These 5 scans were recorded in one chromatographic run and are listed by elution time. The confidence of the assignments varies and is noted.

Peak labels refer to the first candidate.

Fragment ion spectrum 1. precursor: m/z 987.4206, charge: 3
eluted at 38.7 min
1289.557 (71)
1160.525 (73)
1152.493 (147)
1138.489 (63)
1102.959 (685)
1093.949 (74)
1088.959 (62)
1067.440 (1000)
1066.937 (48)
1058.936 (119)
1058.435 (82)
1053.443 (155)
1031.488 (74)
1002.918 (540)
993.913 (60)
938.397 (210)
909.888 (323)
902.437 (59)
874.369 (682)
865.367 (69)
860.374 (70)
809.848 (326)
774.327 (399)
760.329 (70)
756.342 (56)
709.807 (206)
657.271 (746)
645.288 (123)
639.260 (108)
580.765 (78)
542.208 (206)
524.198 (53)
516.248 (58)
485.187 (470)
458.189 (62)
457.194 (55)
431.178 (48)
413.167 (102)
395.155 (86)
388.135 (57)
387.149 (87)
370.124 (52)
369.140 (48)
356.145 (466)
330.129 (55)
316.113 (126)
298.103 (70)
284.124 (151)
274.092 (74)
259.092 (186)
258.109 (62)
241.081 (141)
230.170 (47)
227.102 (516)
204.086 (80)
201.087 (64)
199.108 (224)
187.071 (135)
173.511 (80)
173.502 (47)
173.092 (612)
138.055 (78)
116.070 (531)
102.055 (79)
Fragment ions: y1 = 116.070; y2 = 173.092; y4 = 431.178; y6 = 657.271; y7 = 756.342; b5 = 902.437; b6 = 1031.488; b6(2+) = 516.248; b7 = 1160.525; b7(2+) = 580.765; b8 = 1289.557; b8(2+) = 645.288; b9(2+) = 709.807; b10(2+) = 774.327; b11(2+) = 809.848; b12(2+) = 874.369; b13(2+) = 909.888; b14(2+) = 938.397; b15(2+) = 1002.918; b16(2+) = 1067.440; b17(2+) = 1102.959; b18(2+) = 1152.493; y3-H2O = 284.124; y4-H2O = 413.167; y5-H2O = 542.208; y6-H2O = 639.260; b12-H2O(2+) = 865.367; b15-H2O(2+) = 993.913; b16-H2O(2+) = 1058.435; b16-NH3(2+) = 1058.936; b17-H2O(2+) = 1093.949; internal-GE = 187.071; internal-PE-CO = 199.108; internal-EA = 201.087; internal-PE = 227.102; internal-EE-H2O = 241.081; internal-EAG = 258.109; internal-EE = 259.092; internal-GEE-H2O = 298.103; internal-GEE = 316.113; internal-EEA = 330.129; internal-PEE = 356.145; internal-EEE-H2O = 370.124; internal-EAGE = 387.149; internal-EEE = 388.135; internal-PEEE = 485.187; imm(E) = 102.055; whole tag = 230.170
Plausible peptides:
#1 [TMT6plex]-REEEEEEEEEAEAGEEAVPEEEGP (prob. 99%)
Modifications: a TMT 6/10/11-plex tag on the N-terminus
Molecular formula: C117[13C]4H183N28[15N]O57
Protein: Chromogranin-A (CHGA, P10645)
Protein's organism: Homo sapiens

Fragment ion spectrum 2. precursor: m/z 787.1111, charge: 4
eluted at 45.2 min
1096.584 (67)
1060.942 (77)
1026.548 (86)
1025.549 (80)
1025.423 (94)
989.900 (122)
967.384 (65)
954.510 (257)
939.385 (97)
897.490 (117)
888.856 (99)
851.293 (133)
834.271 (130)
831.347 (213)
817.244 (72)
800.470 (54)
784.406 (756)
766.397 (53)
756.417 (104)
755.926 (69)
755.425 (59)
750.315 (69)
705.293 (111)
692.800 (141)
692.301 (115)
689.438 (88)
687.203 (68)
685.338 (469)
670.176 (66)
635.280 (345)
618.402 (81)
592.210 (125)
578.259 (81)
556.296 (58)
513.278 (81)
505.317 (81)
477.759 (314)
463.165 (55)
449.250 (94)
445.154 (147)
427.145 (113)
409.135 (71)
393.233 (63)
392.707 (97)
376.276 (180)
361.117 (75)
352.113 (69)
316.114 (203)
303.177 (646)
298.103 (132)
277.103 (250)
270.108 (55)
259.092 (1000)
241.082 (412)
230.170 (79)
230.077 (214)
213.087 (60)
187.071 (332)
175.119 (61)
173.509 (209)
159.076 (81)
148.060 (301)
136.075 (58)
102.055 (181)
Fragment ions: y1 = 175.119; y2 = 303.177; y9(2+) = 578.259; y10(2+) = 635.280; y11(2+) = 692.301; y13(2+) = 831.347; y14(2+) = 888.856; y15(2+) = 939.385; y16(2+) = 989.900; y17(2+) = 1025.423; y18(2+) = 1060.942; y20(3+) = 750.315; b1 = 393.233; b2 = 556.296; b3 = 685.338; b4 = 784.406; b5 = 897.490; b6 = 954.510; b7 = 1025.549; b8 = 1096.584; b4-H2O = 766.397; imm(E) = 102.055; imm(Y) = 136.075; whole tag = 230.170; y11(2+) isotope = 692.800; b7 isotope = 1026.548
Plausible peptides:
#1 [TMT6plex]-YYEVLGAAATTDYN[Deamidated]NNHEGREEDQR (prob. 60%)
#2 [TMT6plex]-YYEVLGAAATTDYNN[Deamidated]NHEGREEDQR (prob. 35%)
The doubt is over which residue is modified.
Protein: Large proline-rich protein BAG6 (BAG6, P46379)
Protein's organism: Homo sapiens

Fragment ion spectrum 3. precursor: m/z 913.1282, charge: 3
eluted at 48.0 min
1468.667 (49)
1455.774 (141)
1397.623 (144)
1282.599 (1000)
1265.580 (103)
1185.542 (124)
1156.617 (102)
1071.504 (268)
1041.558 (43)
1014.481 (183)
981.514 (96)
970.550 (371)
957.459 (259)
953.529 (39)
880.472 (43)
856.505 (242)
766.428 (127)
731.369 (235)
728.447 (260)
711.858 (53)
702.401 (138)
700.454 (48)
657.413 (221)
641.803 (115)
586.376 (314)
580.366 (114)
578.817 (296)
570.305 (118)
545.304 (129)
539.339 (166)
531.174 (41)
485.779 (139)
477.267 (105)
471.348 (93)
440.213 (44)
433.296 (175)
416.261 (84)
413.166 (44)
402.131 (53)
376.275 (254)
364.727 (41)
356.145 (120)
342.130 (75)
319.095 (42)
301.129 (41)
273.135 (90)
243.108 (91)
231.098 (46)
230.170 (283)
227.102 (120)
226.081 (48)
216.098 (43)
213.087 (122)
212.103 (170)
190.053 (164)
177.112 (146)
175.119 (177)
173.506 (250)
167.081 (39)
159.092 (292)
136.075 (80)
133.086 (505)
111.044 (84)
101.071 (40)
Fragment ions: y1 = 175.119; y3 = 416.261; y4 = 545.304; y6 = 731.369; y8 = 957.459; y9 = 1014.481; y10 = 1071.504; y11 = 1185.542; y12 = 1282.599; y12(2+) = 641.803; y13 = 1397.623; y14 = 1468.667; b2 = 471.348; b3 = 586.376; b4 = 657.413; b5 = 728.447; b5(2+) = 364.727; b6 = 856.505; b7 = 970.550; b7(2+) = 485.779; b8 = 1156.617; b8(2+) = 578.817; b11 = 1455.774; y12-NH3 = 1265.580; b7-NH3 = 953.529; b7-NH3(2+) = 477.267; b8-NH3(2+) = 570.305; a5 = 700.454; internal-PN = 212.103; internal-DP = 213.087; internal-PE = 227.102; internal-QN = 243.108; internal-NW-CO = 273.135; internal-NW = 301.129; internal-PEGE = 413.166; imm(Q) = 101.071; imm(W) = 159.092; whole tag = 230.170
Plausible peptides:
#1 K[TMT6plex]IDAAQNWLADPNGGPEGEEQIR (prob. 98%)
Modifications: a TMT 6/10/11-plex tag on K1
Molecular formula: C115[13C]4H186N33[15N]O40
Protein: Vinculin (VCL, P18206)
Protein's organism: Homo sapiens

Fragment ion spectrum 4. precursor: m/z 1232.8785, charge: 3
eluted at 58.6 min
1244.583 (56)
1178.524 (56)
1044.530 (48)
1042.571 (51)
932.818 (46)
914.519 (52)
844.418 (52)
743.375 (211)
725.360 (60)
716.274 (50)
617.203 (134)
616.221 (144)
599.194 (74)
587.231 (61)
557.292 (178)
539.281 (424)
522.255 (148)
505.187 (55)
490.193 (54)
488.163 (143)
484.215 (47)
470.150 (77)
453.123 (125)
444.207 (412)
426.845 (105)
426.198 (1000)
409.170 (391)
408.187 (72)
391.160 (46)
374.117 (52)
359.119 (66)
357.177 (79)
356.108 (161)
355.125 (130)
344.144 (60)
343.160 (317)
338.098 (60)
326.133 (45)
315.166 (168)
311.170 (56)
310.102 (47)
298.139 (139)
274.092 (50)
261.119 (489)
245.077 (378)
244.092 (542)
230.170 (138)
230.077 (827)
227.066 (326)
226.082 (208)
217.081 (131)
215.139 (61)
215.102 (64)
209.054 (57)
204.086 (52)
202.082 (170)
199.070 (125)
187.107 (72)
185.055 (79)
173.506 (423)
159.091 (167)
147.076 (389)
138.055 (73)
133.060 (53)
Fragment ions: y1 = 147.076; y2 = 261.119; y4 = 505.187; b2 = 230.077; b3 = 343.160; b4 = 444.207; b5 = 557.292; b6 = 743.375; b7 = 844.418; y2-NH3 = 244.092; y4-NH3 = 488.163; y5-H2O = 616.221; y5-NH3 = 617.203; y6-NH3 = 716.274; b3-NH3 = 326.133; b4-H2O = 426.198; b5-H2O = 539.281; b6-H2O = 725.360; a2 = 202.082; a3 = 315.166; internal-DV-CO = 187.107; internal-DV = 215.102; internal-LT = 215.139; internal-ED-CO = 217.081; internal-ED-H2O = 227.066; internal-ED = 245.077; internal-DVE = 344.144; internal-EDE-H2O = 356.108; internal-LQD = 357.177; internal-DEN = 359.119; internal-EDE = 374.117; internal-WTSD = 490.193; imm(W) = 159.091; whole tag = 230.170
Plausible peptides:
#1 DNLTLWTSDM[Oxidation]QGDGEEQNK[TMT6plex]EALQDVEDENQ (prob. 90%)
Modifications: oxidation on M10 and a TMT 6/10/11-plex tag on K19
Molecular formula: C148[13C]4H235N40[15N]O64S
Protein: 14-3-3 protein epsilon (YWHAE, P62258)
Protein's organism: Homo sapiens

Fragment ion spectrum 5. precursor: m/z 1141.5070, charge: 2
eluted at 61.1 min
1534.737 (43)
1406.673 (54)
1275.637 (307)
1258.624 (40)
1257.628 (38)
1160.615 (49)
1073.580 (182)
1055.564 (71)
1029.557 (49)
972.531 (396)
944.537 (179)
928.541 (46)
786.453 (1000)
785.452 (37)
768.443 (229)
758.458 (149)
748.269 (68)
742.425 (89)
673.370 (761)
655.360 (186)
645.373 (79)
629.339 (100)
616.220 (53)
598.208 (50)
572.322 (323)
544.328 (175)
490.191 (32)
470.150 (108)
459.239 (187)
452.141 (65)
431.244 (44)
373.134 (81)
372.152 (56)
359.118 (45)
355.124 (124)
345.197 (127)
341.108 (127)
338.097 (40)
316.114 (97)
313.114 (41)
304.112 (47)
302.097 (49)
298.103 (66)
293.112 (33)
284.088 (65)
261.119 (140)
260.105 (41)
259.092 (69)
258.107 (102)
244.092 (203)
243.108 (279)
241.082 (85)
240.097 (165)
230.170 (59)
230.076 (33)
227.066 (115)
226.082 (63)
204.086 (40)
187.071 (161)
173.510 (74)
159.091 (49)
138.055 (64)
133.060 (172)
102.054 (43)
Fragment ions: y1 = 133.060; y2 = 261.119; y7 = 748.269; b1 = 345.197; b2 = 459.239; b3 = 572.322; b4 = 673.370; b5 = 786.453; b6 = 972.531; b7 = 1073.580; b8 = 1160.615; b9 = 1275.637; b10 = 1406.673; b11 = 1534.737; y2-H2O = 243.108; y2-NH3 = 244.092; y3-H2O = 372.152; y3-NH3 = 373.134; b4-H2O = 655.360; b5-H2O = 768.443; b7-H2O = 1055.564; b9-H2O = 1257.628; a2 = 431.244; a3 = 544.328; a4 = 645.373; a5 = 758.458; a6 = 944.537; internal-GE = 187.071; internal-GDG = 230.076; internal-EQ-H2O = 240.097; internal-EE-H2O = 241.082; internal-EQ = 258.107; internal-EE = 259.092; internal-MQ = 260.105; internal-DGE-H2O = 284.088; internal-GEE-H2O = 298.103; internal-DGE = 302.097; internal-TSD = 304.112; internal-GEE = 316.114; internal-GDGE = 359.118; internal-WTSD = 490.191; imm(E) = 102.054; imm(W) = 159.091; whole tag = 230.170; b9-H2O isotope = 1258.624
Plausible peptides:
#1 [TMT6plex]-DNLTLWTSDMQGDGEEQN (prob. 99%)
Modifications: a TMT 6/10/11-plex tag on the N-terminus
Molecular formula: C91[13C]4H145N24[15N]O38S
Protein: 14-3-3 protein epsilon (YWHAE, P62258)
Protein's organism: Homo sapiens

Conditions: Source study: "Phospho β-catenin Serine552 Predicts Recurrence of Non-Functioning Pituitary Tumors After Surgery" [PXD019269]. Species of origin: Homo sapiens. Conditions of this sample: material: pituitary tumour tissue; clinical group: non-functioning pituitary tumour; extract: TiO2 phosphopeptide enrichment; tmt channels: non-invasive/non-recurrent (126), invasive (127, 129), recurrent (130); fraction: bRPLC fraction 2. Cleaved with trypsin. Spectra were recorded on LTQ Orbitrap using HCD fragmentation.